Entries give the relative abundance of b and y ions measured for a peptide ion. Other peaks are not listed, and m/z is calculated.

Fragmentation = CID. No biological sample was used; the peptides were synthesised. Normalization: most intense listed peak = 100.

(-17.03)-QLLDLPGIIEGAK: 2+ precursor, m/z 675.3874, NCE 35
<peaks>
275.171 [2] [y3]
338.207 [4] [b3]
392.732 [2] [y8²⁺]
404.214 [4] [y4]
453.234 [38] [b4]
506.787 [1] [y10²⁺]
517.298 [22] [y5]
563.329 [5] [y11²⁺]
566.318 [43] [b5]
619.871 [2] [y12²⁺]
630.382 [2] [y6]
663.371 [3] [b6]
687.404 [3] [y7]
720.393 [2] [b7]
784.456 [100] [y8]
833.477 [15] [b8]
897.540 [8] [y9]
946.561 [4] [b9]
1012.567 [4] [y10]
1075.603 [1] [b10]
1203.662 [3] [b12]
</peaks>

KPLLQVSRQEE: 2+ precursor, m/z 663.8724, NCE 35
<peaks>
226.155 [12] [b2]
277.103 [4] [y2]
324.651 [10] [y5²⁺]
339.239 [12] [b3]
340.229 [4] [b6²⁺]
405.162 [4] [y3]
452.323 [39] [b4]
461.795 [16] [b8²⁺]
494.757 [4] [y8²⁺]
525.825 [14] [b9²⁺]
551.299 [10] [y9²⁺]
561.263 [14] [y4]
580.382 [14] [b5]
590.346 [80] [b10²⁺]
599.825 [100] [y10²⁺]
648.295 [37] [y5]
679.450 [18] [b6]
747.363 [53] [y6]
766.482 [12] [b7]
875.422 [67] [y7]
922.583 [22] [b8]
988.506 [80] [y8]
1050.642 [6] [b9]
1101.590 [47] [y9]
1198.643 [53] [y10]
</peaks>

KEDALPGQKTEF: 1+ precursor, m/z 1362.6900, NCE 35
<peaks>
524.271 [4] [y4]
557.293 [4] [b5]
652.330 [1] [y5]
709.352 [2] [y6]
711.367 [2] [b7]
806.404 [100] [y7]
839.426 [11] [b8]
919.488 [10] [y8]
967.521 [16] [b9]
990.525 [17] [y9]
1068.568 [5] [b10]
1105.552 [11] [y10]
1197.611 [38] [b11]
1234.595 [7] [y11]
</peaks>

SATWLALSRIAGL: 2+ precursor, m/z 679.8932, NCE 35
<peaks>
260.160 [7] [y3]
373.245 [8] [y4]
400.753 [1] [y8²⁺]
493.775 [17] [b9²⁺]
529.346 [12] [y5]
550.317 [23] [b10²⁺]
559.287 [4] [b5]
585.835 [100] [b11²⁺]
600.859 [6] [y11²⁺]
614.346 [22] [b12²⁺]
616.378 [8] [y6]
630.325 [6] [b6]
636.377 [6] [y12²⁺]
729.462 [5] [y7]
743.409 [3] [b7]
800.499 [10] [y8]
830.441 [5] [b8]
913.583 [2] [y9]
986.542 [17] [b9]
1099.662 [32] [y10]
1170.663 [9] [b11]
1227.684 [1] [b12]
</peaks>

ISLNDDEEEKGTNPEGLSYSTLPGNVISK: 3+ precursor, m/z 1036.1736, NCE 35
<peaks>
347.229 [2] [y3]
446.297 [1] [y4]
464.777 [1] [y9²⁺]
543.277 [1] [b5]
560.340 [1] [y5]
617.362 [2] [y6]
658.304 [2] [b6]
714.414 [100] [y7]
723.323 [1] [b13²⁺]
771.850 [1] [b14²⁺]
782.914 [1] [y15²⁺]
827.499 [22] [y8]
831.441 [25] [y16²⁺]
836.371 [4] [b15²⁺]
864.882 [6] [b16²⁺]
888.462 [2] [y17²⁺]
916.389 [3] [b8]
921.424 [14] [b17²⁺]
928.546 [18] [y9]
938.986 [1] [y18²⁺]
964.940 [11] [b18²⁺]
967.497 [2] [y19²⁺]
1015.578 [36] [y10]
1045.432 [3] [b9]
1046.471 [4] [b19²⁺]
1089.987 [4] [b20²⁺]
1096.066 [4] [y21²⁺]
1140.511 [9] [b21²⁺]
1160.587 [4] [y22²⁺]
1173.527 [5] [b10]
1178.642 [24] [y11]
1197.053 [36] [b22²⁺]
1225.108 [3] [y23²⁺]
1230.548 [2] [b11]
1245.580 [3] [b23²⁺]
1265.674 [26] [y12]
1274.090 [1] [b24²⁺]
1282.622 [6] [y24²⁺]
1331.596 [6] [b12]
1340.135 [6] [y25²⁺]
1378.758 [2] [y13]
1380.646 [8] [b26²⁺]
1397.157 [8] [y26²⁺]
1435.779 [7] [y14]
1437.188 [6] [b27²⁺]
1445.639 [18] [b13]
1453.699 [3] [y27²⁺]
1480.704 [3] [b28²⁺]
1564.822 [1] [y15]
1661.875 [2] [y16]
1671.734 [2] [b15]
1728.756 [2] [b16]
1841.840 [2] [b17]
</peaks>

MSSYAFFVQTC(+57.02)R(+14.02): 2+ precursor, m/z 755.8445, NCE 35
<peaks>
219.080 [1] [b2]
306.112 [3] [b3]
349.165 [18] [y2]
450.213 [41] [y3]
469.175 [5] [b4]
486.242 [2] [y7²⁺]
521.761 [13] [y8²⁺]
540.212 [20] [b5]
578.271 [89] [y4]
603.292 [7] [y9²⁺]
646.808 [20] [y10²⁺]
677.340 [67] [y5]
687.281 [23] [b6]
690.324 [4] [y11²⁺]
824.408 [100] [y6]
834.349 [17] [b7]
933.417 [22] [b8]
971.477 [94] [y7]
1042.514 [39] [y8]
1061.476 [17] [b9]
1162.524 [8] [b10]
1205.577 [5] [y9]
1292.609 [5] [y10]
1322.554 [5] [b11]
1379.641 [1] [y11]
</peaks>

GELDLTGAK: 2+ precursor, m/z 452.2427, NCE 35
<peaks>
187.071 [33] [b2]
275.171 [8] [y3]
300.155 [14] [b3]
359.211 [14] [y7²⁺]
376.219 [9] [y4]
415.182 [6] [b4]
423.732 [1] [y8²⁺]
489.303 [10] [y5]
528.266 [6] [b5]
604.330 [45] [y6]
629.314 [5] [b6]
717.414 [100] [y7]
757.373 [3] [b8]
</peaks>

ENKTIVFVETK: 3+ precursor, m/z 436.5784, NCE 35
<peaks>
147.113 [2] [y1]
238.639 [8] [y4²⁺]
248.160 [5] [y2]
293.663 [3] [b5²⁺]
312.174 [74] [y5²⁺]
343.198 [32] [b6²⁺]
361.708 [35] [y6²⁺]
372.188 [1] [b3]
377.203 [18] [y3]
416.732 [21] [b7²⁺]
418.250 [14] [y7²⁺]
466.266 [15] [b8²⁺]
468.774 [2] [y8²⁺]
473.235 [2] [b4]
476.271 [46] [y4]
530.787 [6] [b9²⁺]
532.821 [2] [y9²⁺]
581.311 [2] [b10²⁺]
586.320 [16] [b5]
589.843 [1] [y10²⁺]
623.340 [100] [y5]
685.388 [25] [b6]
722.408 [12] [y6]
832.456 [3] [b7]
</peaks>

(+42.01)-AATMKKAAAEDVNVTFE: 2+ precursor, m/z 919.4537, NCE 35
<peaks>
286.140 [21] [b3]
295.129 [13] [y2]
396.177 [25] [y3]
408.226 [2] [b8²⁺]
417.180 [21] [b4]
443.744 [13] [b9²⁺]
495.245 [15] [y4]
508.266 [4] [b10²⁺]
545.275 [8] [b5]
565.779 [15] [b11²⁺]
609.288 [19] [y5]
615.313 [17] [b12²⁺]
647.320 [6] [y12²⁺]
672.335 [73] [b13²⁺]
673.370 [64] [b6]
708.356 [80] [y6]
711.367 [12] [y13²⁺]
721.869 [92] [b14²⁺]
744.407 [59] [b7]
772.393 [73] [b15²⁺]
815.444 [94] [b8]
823.383 [26] [y7]
827.411 [26] [y15²⁺]
845.927 [53] [b16²⁺]
862.930 [24] [y16²⁺]
886.482 [74] [b9]
952.426 [7] [y8]
1015.524 [97] [b10]
1023.463 [15] [y9]
1094.500 [13] [y10]
1130.551 [100] [b11]
1165.537 [10] [y11]
1229.620 [83] [b12]
1293.632 [25] [y12]
1343.662 [28] [b13]
1421.727 [11] [y13]
1442.731 [43] [b14]
1543.778 [7] [b15]
1552.768 [4] [y14]
1653.815 [1] [y15]
</peaks>

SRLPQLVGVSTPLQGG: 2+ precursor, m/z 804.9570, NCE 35
<peaks>
244.140 [3] [b2]
261.119 [4] [y3]
357.224 [7] [b3]
454.277 [6] [b4]
471.256 [68] [y5]
569.833 [10] [b11²⁺]
572.304 [18] [y6]
582.336 [11] [b5]
618.359 [1] [b12²⁺]
659.336 [30] [y7]
674.901 [3] [b13²⁺]
695.420 [23] [b6]
738.930 [39] [b14²⁺]
758.404 [8] [y8]
761.441 [3] [y15²⁺]
767.441 [14] [b15²⁺]
794.488 [76] [b7]
815.426 [24] [y9]
851.510 [11] [b8]
914.494 [14] [y10]
950.578 [100] [b9]
1027.578 [7] [y11]
1037.610 [23] [b10]
1138.658 [80] [b11]
1252.690 [8] [y13]
1348.795 [13] [b13]
1365.774 [6] [y14]
</peaks>

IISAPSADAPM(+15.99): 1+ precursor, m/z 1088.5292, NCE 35
<peaks>
334.143 [3] [y3]
482.297 [2] [b5]
520.207 [2] [y5]
640.366 [14] [b7]
704.292 [100] [y7]
755.393 [27] [b8]
775.329 [32] [y8]
826.430 [96] [b9]
862.361 [44] [y9]
923.483 [7] [b10]
</peaks>

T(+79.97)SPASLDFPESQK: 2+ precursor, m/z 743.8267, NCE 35
<peaks>
269.053 [1] [b2]
275.171 [2] [y2]
362.203 [10] [y3]
437.143 [1] [b4]
482.243 [1] [y8²⁺]
491.246 [3] [y4]
524.175 [1] [b5]
588.299 [59] [y5]
609.804 [100] [y11²⁺]
637.259 [6] [b6]
653.320 [4] [y12²⁺]
735.367 [37] [y6]
850.394 [28] [y7]
899.355 [9] [b8]
963.478 [13] [y8]
1050.510 [10] [y9]
1121.547 [6] [y10]
1125.450 [2] [b10]
1218.600 [4] [y11]
1305.632 [1] [y12]
1340.541 [3] [b12]
</peaks>

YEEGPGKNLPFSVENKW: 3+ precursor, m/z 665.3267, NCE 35
<peaks>
205.097 [3] [y1]
293.113 [15] [b2]
333.192 [2] [y2]
338.177 [1] [y5²⁺]
381.693 [2] [y6²⁺]
422.156 [6] [b3]
447.235 [8] [y3]
455.227 [1] [y7²⁺]
479.177 [5] [b4]
494.740 [22] [b9²⁺]
503.753 [40] [y8²⁺]
543.267 [12] [b10²⁺]
560.295 [7] [y9²⁺]
576.230 [21] [b5]
616.801 [9] [b11²⁺]
617.317 [11] [y10²⁺]
633.251 [3] [b6]
675.346 [15] [y5]
681.364 [2] [y11²⁺]
709.875 [7] [y12²⁺]
758.401 [31] [y13²⁺]
761.346 [7] [b7]
762.378 [29] [y6]
774.372 [11] [b14²⁺]
786.912 [23] [y14²⁺]
831.394 [6] [b15²⁺]
851.433 [100] [y15²⁺]
875.389 [12] [b8]
895.441 [54] [b16²⁺]
909.446 [12] [y7]
915.955 [3] [y16²⁺]
988.473 [37] [b9]
1006.499 [29] [y8]
1085.526 [1] [b10]
1232.595 [2] [b11]
1233.626 [2] [y10]
</peaks>